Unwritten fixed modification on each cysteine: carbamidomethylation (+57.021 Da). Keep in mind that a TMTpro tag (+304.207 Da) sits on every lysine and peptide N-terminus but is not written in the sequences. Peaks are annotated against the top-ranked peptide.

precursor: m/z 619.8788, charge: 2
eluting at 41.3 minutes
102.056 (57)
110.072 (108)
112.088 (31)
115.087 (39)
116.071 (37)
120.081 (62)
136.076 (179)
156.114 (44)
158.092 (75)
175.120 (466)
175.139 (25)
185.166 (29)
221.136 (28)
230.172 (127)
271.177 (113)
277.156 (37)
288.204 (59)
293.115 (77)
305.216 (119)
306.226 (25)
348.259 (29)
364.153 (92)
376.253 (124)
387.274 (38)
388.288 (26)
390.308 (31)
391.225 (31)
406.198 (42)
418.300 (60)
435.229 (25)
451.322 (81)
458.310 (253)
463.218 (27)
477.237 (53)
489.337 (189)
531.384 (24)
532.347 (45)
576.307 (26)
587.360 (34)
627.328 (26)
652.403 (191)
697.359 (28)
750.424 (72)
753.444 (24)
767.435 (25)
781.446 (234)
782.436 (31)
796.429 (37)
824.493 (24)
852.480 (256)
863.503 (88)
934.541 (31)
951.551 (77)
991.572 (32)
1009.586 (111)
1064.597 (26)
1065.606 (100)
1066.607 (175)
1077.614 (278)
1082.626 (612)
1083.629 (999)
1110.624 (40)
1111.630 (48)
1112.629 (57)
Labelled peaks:
- y1 +R, 175.120
- y2 +L, 288.204
- y3 +V, 387.274
- y4 +A, 458.310
- y6 +YE, 750.424
- y7 +I, 863.503
- b1 +A, 376.253
- b2 +I, 489.337
- b3 +Y, 652.403
- b4 +E, 781.446
- b5 +A, 852.480
- b6 +V, 951.551
- y1-NH3, 158.092
- y2-NH3, 271.177
- a1, 348.259
- a5, 824.493
- int. YEA, 364.153
- int. IYE, 406.198
- int. YEAV, 463.218
- int. IYEA, 477.237
- Imm-E, 102.056
- Imm-R-NH3, 112.088
- Imm-Y, 136.076
- cleaved tag, 305.216
Likeliest peptide: AIYEAVLR
Match confidence: near certain, 99%
PTMs: only the fixed ones; Theoretical neutral mass: 1237.7355 Da; Precursor mass error: +6.1 ppm; Taxon: Mus musculus; Measured neutral mass: 1237.743 Da

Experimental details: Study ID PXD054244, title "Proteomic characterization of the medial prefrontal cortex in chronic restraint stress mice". Species sampled: Mus musculus. The sample: material: medial prefrontal cortex. Digest: trypsin. Mass spectrometer: Orbitrap Fusion Lumos.